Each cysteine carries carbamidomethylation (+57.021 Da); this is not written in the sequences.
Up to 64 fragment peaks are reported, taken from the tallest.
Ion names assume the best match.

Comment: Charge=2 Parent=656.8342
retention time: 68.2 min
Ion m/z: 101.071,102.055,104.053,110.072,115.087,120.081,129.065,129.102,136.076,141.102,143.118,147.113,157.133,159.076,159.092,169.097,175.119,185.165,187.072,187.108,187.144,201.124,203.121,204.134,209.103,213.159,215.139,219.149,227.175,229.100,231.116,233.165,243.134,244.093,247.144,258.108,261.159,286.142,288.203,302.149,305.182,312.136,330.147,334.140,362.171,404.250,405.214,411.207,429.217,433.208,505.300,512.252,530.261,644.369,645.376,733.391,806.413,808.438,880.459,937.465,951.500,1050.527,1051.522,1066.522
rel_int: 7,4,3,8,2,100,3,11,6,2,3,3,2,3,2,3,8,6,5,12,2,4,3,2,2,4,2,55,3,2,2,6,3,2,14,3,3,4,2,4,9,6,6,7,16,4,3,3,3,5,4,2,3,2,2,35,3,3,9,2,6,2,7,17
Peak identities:
  104.05 immonium M
  120.08 immonium F
  129.10 y1-H2O
  147.11 y1
  159.08 internal TG
  187.07 internal DA
  187.11 y2-NH3
  201.12 internal TV
  204.13 y2
  219.15 a2
  229.10 internal PM
  247.14 b2
  286.14 internal VDA
  305.18 y3
  312.14 internal PMT-H2O
  330.15 internal PMT
  334.14 internal DAF
  362.17 b3
  404.25 y4
  405.21 a4
  429.22 internal PMTV
  433.21 b4
  505.30 y5
  530.26 internal PMTVT
  733.39 y7
  880.46 y8
  951.50 y9
  1066.52 y10
Best hit: FVDAFPMTVTGK
How sure: firm
Modifications: none
Monoisotopic mass: 1311.6533 Da
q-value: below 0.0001
From protein: AMP-binding enzyme (MXAN_1573, Q1DBZ8)
Residues: 516-527
Precursor neutral mass: 1311.654 Da

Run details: Taxon: Myxococcus xanthus DK 1622. Recorded for this sample: strain: DK1622 derivative. The proteins had been digested by trypsin. Instrument of acquisition: Q Exactive.